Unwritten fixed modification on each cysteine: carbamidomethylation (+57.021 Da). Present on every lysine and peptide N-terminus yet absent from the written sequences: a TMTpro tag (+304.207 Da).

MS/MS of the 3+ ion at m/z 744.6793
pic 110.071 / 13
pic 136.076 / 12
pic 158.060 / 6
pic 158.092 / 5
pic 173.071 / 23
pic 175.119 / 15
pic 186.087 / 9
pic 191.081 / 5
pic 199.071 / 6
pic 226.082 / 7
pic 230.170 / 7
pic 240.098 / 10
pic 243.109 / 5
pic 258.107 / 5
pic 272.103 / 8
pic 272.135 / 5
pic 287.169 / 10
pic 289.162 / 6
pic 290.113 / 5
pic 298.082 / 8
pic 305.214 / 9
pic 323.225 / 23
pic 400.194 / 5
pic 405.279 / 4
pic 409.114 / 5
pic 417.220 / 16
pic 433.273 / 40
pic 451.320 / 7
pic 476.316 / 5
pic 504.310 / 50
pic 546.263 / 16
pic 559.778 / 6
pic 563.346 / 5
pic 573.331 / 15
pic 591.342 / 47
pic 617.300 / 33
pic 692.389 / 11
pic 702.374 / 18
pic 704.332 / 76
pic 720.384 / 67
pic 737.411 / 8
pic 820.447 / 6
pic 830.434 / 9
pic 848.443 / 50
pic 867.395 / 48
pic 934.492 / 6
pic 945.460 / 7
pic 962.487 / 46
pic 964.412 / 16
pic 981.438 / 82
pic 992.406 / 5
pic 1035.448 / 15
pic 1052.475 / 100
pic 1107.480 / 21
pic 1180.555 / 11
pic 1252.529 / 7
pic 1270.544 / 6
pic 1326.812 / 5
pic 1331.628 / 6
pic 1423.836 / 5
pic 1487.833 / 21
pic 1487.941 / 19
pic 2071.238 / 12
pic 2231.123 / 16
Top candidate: QASEQNW[Dioxidation]ANYSAEQNR
Certainty: high
Modifications: dioxidation on W7
Elemental formula: C86[13C]7H139N27[15N]2O35
Mass error: -0.1 ppm
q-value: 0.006
Taxon: Rattus norvegicus
Identified fragments:
1052.475,y9+
981.438,y8+
704.332,y6+
720.384,b4+
504.310,b2+
848.443,b5+
867.395,y7+
591.342,b3+
962.487,b6+
433.273,b1+
617.300,y5+
702.374,b4-H2O+
417.220,y3+
546.263,y4+
964.412,y8-NH3+
573.331,b3-H2O+
175.119,y1+
1035.448,y9-NH3+
136.076,imm Y
1180.555,b7+
692.389,a4+
240.098,int EQ-H2O
186.087,int AN
305.214,whole tag
830.434,b5-H2O+
1252.529,y10-H2O+
945.460,b6-NH3+
1270.544,y10+
934.492,a6+
820.447,a5+
289.162,y2+
476.316,a2+
243.109,int QN
258.107,int EQ
272.135,y2-NH3+
400.194,y3-NH3+
158.092,y1-NH3+
290.113,int W[Dioxidation]A
563.346,a3+
405.279,a1+

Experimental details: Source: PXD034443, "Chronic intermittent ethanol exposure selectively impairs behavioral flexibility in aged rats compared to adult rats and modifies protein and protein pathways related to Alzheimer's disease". Sample source (organism): Rattus norvegicus. Experimental condition: material: hippocampus; time: aged (70 weeks old at start); tmt mix: ethanol gavage and water gavage rats; fraction: 10. Proteolysis was carried out with trypsin. Data were collected on Q Exactive HF.